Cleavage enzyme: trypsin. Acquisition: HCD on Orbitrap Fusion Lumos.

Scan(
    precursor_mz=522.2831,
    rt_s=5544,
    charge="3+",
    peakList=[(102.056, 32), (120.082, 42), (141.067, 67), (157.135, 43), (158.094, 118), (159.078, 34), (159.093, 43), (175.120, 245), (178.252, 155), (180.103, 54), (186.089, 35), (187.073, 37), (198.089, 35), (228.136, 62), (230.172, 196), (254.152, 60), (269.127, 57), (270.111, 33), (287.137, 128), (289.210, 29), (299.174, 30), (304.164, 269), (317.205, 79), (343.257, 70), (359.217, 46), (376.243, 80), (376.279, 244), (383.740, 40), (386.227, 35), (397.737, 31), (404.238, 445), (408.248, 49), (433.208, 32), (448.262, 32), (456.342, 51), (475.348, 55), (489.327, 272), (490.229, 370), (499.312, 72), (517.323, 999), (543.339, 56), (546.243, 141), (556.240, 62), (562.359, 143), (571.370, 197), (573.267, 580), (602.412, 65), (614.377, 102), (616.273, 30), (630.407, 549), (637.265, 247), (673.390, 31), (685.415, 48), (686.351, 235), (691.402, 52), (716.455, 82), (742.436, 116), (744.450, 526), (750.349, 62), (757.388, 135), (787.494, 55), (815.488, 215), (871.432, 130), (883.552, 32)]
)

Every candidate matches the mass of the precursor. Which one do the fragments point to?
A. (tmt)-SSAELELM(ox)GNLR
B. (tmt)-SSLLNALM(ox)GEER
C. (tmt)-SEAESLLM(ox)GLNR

Pick B, (tmt)-SSLLNALM(ox)GEER. b and y ions with a match: 3 for A, 12 for B and 2 for C.

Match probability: 0.99
Peak assignments:
y1 175.120
y2 304.164
y3 433.208
y4 490.229
y5 637.265
y6 750.349
b1 317.205
b2 404.238
b3 517.323
b4 630.407
b5 744.450
b6 815.488
y1-NH3 158.094
y2-NH3 287.137
y5-CH4SO 573.267
y6-CH4SO 686.351
y7-CH4SO 757.388
y8-CH4SO 871.432
b2-H2O 386.227
b3-H2O 499.312
a1 289.210
a2 376.243
a3 489.327
a4 602.412
a5 716.455
a6 787.494
int(GE-CO) 159.078
int(NA) 186.089
int(GE) 187.073
int(LN) 228.136
int(LNA) 299.174
Imm-E 102.056
intact tag 230.172